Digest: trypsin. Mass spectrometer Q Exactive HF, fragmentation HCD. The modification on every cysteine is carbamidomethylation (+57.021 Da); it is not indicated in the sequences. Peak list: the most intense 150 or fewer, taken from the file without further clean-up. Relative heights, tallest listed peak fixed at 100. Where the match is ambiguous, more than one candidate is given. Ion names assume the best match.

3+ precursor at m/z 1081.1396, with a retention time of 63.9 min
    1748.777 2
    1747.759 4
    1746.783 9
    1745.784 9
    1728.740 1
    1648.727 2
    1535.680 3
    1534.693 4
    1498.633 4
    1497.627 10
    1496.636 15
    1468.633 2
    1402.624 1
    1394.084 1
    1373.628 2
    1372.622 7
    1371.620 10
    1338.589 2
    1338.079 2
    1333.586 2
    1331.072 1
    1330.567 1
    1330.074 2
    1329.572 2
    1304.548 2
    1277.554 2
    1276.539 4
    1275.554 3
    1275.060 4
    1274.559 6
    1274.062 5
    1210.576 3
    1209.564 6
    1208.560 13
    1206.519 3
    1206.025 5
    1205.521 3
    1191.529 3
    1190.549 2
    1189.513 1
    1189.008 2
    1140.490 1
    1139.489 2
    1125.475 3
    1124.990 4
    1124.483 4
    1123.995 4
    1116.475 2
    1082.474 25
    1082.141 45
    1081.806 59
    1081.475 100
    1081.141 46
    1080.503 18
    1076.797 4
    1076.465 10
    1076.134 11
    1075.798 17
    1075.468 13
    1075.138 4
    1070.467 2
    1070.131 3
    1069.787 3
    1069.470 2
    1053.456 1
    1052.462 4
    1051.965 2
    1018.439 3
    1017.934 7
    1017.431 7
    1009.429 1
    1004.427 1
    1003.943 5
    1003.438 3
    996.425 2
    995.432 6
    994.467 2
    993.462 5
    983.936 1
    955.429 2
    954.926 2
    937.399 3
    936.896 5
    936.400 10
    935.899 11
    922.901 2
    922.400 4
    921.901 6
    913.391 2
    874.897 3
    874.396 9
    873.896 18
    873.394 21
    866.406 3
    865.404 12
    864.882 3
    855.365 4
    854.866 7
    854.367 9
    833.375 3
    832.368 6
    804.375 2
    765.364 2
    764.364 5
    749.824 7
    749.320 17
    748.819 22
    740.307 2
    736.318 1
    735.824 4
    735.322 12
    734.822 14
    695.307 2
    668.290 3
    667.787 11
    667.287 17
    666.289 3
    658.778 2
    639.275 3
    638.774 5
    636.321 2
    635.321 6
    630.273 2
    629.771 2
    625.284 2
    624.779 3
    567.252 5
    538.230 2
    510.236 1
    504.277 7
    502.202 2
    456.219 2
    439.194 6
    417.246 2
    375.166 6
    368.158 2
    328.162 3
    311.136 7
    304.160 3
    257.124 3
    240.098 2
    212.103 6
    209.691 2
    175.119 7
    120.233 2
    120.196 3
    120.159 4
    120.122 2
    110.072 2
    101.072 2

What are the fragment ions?
Imm-Q 101.072, Imm-H 110.072, y1+ 175.119, internal PN 212.103, internal QQ 257.124, y2+ 304.160, b3+ 311.136, internal AQQ 328.162, internal YPN 375.166, y3+ 417.246, b4+ 439.194, internal AQQQ 456.219, y4+ 504.277, internal YPNY 538.230, b5+ 567.252, b11-H2O++ 629.771, b11-H2O++ isotope 630.273, y5+ 635.321, y5+ isotope 636.321, b11++ 638.774, b11++ isotope 639.275, b12-NH3++ 658.778, internal PNYYQ 666.289, b12++ 667.287, b12++ isotope 667.787, b12++ 2nd isotope 668.290, b6+ 695.307, b13-NH3++ 740.307, b13++ 748.819, b13++ isotope 749.320, b13++ 2nd isotope 749.824, y6+ 764.364, y6+ isotope 765.364, a7+ 804.375, b7+ 832.368, b7+ isotope 833.375, b15++ 854.367, b15++ isotope 854.866, b15++ 2nd isotope 855.365, y14-NH3++ 864.882, y7+ 865.404, y7+ isotope 866.406, y14++ 873.394, y14++ isotope 873.896, y14++ 2nd isotope 874.396, y14++ 3rd isotope 874.897, b16++ 935.899, b16++ isotope 936.400, b16++ 2nd isotope 936.896, b16++ 3rd isotope 937.399, y15++ 954.926, y15++ isotope 955.429, y8+ 993.462, y8+ isotope 994.467, b8+ 995.432, b17++ 1017.431, b17++ isotope 1017.934, b17++ 2nd isotope 1018.439, y17++ 1051.965, b9+ 1052.462, precursor-H2O+++ 1075.138, precursor-NH3+++ 1075.468, precursor-NH3+++ isotope 1075.798, precursor-NH3+++ 2nd isotope 1076.134, precursor-NH3+++ 3rd isotope 1076.465, precursor+++ 1081.141, precursor+++ isotope 1081.475, precursor+++ 2nd isotope 1081.806, precursor+++ 3rd isotope 1082.141, b19-NH3++ 1116.475, y19++ 1123.995, b10+ 1139.489, b10+ isotope 1140.490, b20++ 1189.008, b20++ isotope 1189.513, y10-H2O+ 1190.549, y10-NH3+ 1191.529, y20++ 1205.521, y20++ isotope 1206.025, y20++ 2nd isotope 1206.519, y10+ 1208.560, y10+ isotope 1209.564, y10+ 2nd isotope 1210.576, y21++ 1274.062, y21++ isotope 1274.559, y21++ 2nd isotope 1275.060, y21++ 3rd isotope 1275.554, b11+ 1276.539, b11+ isotope 1277.554, y22-NH3++ 1329.572, y22-NH3++ isotope 1330.074, y22-NH3++ 2nd isotope 1330.567, y22-NH3++ 3rd isotope 1331.072, y22++ 1338.079, y22++ isotope 1338.589, y11+ 1371.620, y11+ isotope 1372.622, y11+ 2nd isotope 1373.628, a13+ 1468.633, b13+ 1496.636, b13+ isotope 1497.627, b13+ 2nd isotope 1498.633, y12+ 1534.693, y13+ 1648.727, y14-NH3+ 1728.740, y14+ 1745.784, y14+ isotope 1746.783

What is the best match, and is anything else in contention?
{"(pyro)-QAQQQQHYGSHGYPNYYQSQTEMSLER": "99%"}

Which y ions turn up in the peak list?
y1, y2, y3, y4, y5, y6, y7, y8, y10, y11, y12, y13, y14, y15, y17, y19, y20, y21 and y22.

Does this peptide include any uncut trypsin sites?
No site was missed.

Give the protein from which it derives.
Uncharacterized protein F15D2.27 (F15D2.27, Q9C7R5), residues 803 to 829 (other genes whose proteins hold it: 9).

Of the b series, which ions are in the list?
b3, b4, b5, b6, b7, b8, b9, b10, b11, b12, b13, b15, b16, b17 and b20.